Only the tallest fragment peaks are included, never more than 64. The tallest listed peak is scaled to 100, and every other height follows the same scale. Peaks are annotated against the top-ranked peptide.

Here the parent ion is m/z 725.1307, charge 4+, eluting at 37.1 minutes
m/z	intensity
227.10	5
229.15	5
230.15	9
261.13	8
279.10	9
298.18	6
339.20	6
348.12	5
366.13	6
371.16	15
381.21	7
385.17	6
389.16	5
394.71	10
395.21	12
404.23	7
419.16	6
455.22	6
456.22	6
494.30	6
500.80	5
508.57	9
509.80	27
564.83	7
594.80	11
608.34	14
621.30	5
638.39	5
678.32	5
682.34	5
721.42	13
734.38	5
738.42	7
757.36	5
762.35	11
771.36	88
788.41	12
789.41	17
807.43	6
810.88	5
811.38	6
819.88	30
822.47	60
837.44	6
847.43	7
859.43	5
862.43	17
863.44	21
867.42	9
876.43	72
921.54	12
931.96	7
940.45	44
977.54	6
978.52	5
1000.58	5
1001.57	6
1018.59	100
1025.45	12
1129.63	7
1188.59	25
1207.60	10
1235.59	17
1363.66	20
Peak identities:
227.10: int. PE
230.15: int. TK
298.18: int. PVT
339.20: int. PIQ
371.16: b4-H2O
381.21: y3
389.16: b4
494.30: y4
500.80: y9-H2O^2
509.80: y9^2
564.83: y10-H2O^2
608.34: y5
638.39: int. PVTLNL
721.42: y6
762.35: b14-H2O^2
771.36: b14^2
810.88: b15-H2O^2
811.38: b15-H2O^2+i
819.88: b15^2
822.47: y7
867.42: b16-H2O^2
876.43: b16^2
921.54: y8
940.45: b17^2
1000.58: y9-H2O
1001.57: y9-NH3
1018.59: y9
1129.63: y10-NH3
Candidate: GETTKPEEGTERPEPIQPVTLNLSFK - fairly high
Modifications: none
Theoretical neutral mass: 2896.4818 Da
Share of listed intensity explained: 64%
Bonds covered: 11 of 25
Protein match: Selenocysteine-specific elongation factor (Eefsec, Q9JHW4)
Measured neutral mass: 2896.494 Da
Order not fixed by the main ion series: G1-T4, K5-E14, S24-K26

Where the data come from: Material from Mus musculus was analysed. Recorded for this sample: strain: B16F10; material: cells; genotype: stable expression of TurboID-MFN2; extract: streptavidin pull-down of biotinylated proteins. Protein digestion was performed with trypsin. Fragmentation: HCD; instrument: Q Exactive.